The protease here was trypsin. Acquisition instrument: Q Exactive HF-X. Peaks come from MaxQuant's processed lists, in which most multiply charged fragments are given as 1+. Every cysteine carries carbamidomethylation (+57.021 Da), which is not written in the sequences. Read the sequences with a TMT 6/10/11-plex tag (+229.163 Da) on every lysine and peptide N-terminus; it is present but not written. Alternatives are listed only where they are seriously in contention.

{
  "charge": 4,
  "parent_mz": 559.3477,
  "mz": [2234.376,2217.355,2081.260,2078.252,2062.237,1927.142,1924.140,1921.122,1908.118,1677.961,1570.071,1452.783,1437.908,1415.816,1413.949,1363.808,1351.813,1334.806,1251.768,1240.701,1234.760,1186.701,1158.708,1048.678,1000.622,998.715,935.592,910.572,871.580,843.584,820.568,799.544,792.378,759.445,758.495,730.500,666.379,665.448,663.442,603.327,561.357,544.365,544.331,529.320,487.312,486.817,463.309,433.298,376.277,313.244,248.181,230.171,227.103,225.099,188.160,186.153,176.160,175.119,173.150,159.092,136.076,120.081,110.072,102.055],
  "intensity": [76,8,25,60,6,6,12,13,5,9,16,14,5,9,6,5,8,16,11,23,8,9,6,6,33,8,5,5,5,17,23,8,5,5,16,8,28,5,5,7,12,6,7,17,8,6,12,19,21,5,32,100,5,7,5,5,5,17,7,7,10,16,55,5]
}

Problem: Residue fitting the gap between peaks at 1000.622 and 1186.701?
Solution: Observed difference: 186.079. Matching residue: tryptophan (W). Residue mass: 186.079.

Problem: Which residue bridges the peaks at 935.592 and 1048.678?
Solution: For a gap of 113.086, the match is leucine or isoleucine (L/I), with residue mass 113.084.

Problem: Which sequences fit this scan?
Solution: KGNLEWLDKSK (99%)

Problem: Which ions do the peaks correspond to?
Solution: 376.277: y1+ +K; 463.309: y2+ +S; 820.568: y3+ +K; 935.592: y4+ +D; 1048.678: y5+ +L; 1234.760: y6+ +W; 1363.808: y7+ +E; 758.495: b3+ +KGN; 871.580: b4+ +L; 1000.622: b5+ +E; 1186.701: b6+ +W; 730.500: a3+; 843.584: a4+; 1158.708: a6+; 2234.376: precursor+; 102.055: imm. E; 159.092: imm. W; 230.171: cleaved tag

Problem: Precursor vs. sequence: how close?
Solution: The calculated m/z is 559.3474, so the error is +0.5 ppm.

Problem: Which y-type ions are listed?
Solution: y1, y2, y3, y4, y5, y6 and y7.

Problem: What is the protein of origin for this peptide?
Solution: Vacuolar protein-sorting-associated protein 25 (VPS25, Q9BRG1), residues 84 to 94.